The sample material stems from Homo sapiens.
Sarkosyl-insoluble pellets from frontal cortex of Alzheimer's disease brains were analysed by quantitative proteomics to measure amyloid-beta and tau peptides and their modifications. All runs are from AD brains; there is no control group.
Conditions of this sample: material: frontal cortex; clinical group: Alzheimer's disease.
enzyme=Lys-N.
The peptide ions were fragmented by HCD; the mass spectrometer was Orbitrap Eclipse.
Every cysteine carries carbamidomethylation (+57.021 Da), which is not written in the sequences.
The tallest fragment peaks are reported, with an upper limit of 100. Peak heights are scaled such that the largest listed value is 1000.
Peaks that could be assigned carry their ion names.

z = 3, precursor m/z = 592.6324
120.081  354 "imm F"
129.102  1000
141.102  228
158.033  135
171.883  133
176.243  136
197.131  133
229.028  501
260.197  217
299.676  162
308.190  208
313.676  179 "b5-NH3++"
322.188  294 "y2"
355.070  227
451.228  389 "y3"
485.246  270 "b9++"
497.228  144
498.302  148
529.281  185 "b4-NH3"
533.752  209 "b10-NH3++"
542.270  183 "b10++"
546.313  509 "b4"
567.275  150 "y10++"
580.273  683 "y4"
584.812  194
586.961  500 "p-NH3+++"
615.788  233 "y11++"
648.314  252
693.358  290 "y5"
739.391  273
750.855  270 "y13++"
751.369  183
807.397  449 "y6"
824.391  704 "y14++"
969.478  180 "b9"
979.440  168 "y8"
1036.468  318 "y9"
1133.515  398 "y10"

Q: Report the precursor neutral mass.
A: Taking the proton mass 1.00728 off the m/z and then multiplying by 3 gives 1774.875 Da.

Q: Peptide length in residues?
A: Number of residues: 15.

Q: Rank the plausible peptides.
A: KFRNPPGGDNLEERF
Confidence: very high
Competing matches: none close

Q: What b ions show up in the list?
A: b4, b9 and b10.